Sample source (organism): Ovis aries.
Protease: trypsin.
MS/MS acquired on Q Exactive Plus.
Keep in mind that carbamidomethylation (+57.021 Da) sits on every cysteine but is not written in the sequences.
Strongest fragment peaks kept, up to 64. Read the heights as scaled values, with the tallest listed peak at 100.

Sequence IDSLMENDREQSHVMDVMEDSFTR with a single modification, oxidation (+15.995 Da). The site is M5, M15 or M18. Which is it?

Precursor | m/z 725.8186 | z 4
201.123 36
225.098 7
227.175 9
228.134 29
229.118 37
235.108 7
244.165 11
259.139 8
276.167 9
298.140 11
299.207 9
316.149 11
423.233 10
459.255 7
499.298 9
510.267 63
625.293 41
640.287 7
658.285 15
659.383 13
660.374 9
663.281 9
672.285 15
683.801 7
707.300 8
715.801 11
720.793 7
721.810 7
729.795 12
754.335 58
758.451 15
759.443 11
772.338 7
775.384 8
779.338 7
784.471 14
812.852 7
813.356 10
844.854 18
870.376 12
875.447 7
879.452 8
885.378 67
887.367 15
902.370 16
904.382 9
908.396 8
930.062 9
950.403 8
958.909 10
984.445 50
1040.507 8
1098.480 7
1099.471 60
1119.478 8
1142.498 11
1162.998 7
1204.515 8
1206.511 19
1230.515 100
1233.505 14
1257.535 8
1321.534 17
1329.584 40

The position is M5, as in IDSLM(+15.99)ENDREQSHVMDVMEDSFTR. The signal assigned to y18^2 at 1098.480, y19^2 at 1162.998 and y11 at 1329.584 is compatible with M5 and not with M15. Ion evidence (y7 at 885.378, y8 at 984.445 and y9 at 1099.471) fits M5, not M18.

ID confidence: very high, 99%
Explained peaks: {"y10": 1230.515, "y7": 885.378, "y4": 510.267, "y9": 1099.471, "y6": 754.335, "y8": 984.445, "y5": 625.293, "y11": 1329.584, "b2": 229.118, "a2": 201.123, "b3": 316.149, "b3-18": 298.140, "y3": 423.233, "b16^2": 958.909, "y2": 276.167, "b16-17^2": 950.403, "y2-17": 259.139, "internal SH": 225.098, "y19^2": 1162.998, "internal SF": 235.108, "y18^2": 1098.480}